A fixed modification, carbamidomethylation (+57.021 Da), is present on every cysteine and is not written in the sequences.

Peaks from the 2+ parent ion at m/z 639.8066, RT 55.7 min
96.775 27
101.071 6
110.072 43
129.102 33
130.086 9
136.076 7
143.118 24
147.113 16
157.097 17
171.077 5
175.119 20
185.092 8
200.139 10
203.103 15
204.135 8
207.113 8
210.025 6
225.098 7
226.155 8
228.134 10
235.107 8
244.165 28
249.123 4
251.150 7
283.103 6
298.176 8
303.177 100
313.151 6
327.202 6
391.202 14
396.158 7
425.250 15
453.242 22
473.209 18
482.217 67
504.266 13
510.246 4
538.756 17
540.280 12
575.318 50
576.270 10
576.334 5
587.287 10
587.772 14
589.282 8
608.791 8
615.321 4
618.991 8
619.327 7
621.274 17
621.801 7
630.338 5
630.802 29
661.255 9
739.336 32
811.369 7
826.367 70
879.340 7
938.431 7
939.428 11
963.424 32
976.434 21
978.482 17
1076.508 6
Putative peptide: TTIHSYTGDQR (prob. 0.99)
Formula: C53H83N17O20 | Calculated mass: 1277.6000 Da | Matched intensity: 55% | Bond coverage: 8 of 10 | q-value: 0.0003 | Peptide ends: one end was not made by the enzyme | Stretches of unproven order: T7-D9
Labelled peaks: y1 = 175.119 | y2 = 303.177 | y5 = 576.270 | y6 = 739.336 | y7 = 826.367 | y8 = 963.424 | y8(2+) = 482.217 | y9 = 1076.508 | y9(2+) = 538.756 | y10(2+) = 589.282 | b2 = 203.103 | b4 = 453.242 | b5 = 540.280 | b9 = 976.434 | y8-18(2+) = 473.209 | b2-18 = 185.092 | b3-18 = 298.176 | a4 = 425.250 | precursor-18(2+) = 630.802 | int(HS) = 225.098 | int(IH) = 251.150 | imm. Q = 101.071 | imm. H = 110.072 | imm. Y = 136.076

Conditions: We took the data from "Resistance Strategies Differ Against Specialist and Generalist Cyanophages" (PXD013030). Recorded for this sample: organism: Synechococcus; treatment: cyanophage infection. The protease used was trypsin. Fragment spectra were generated by HCD and measured on Q Exactive.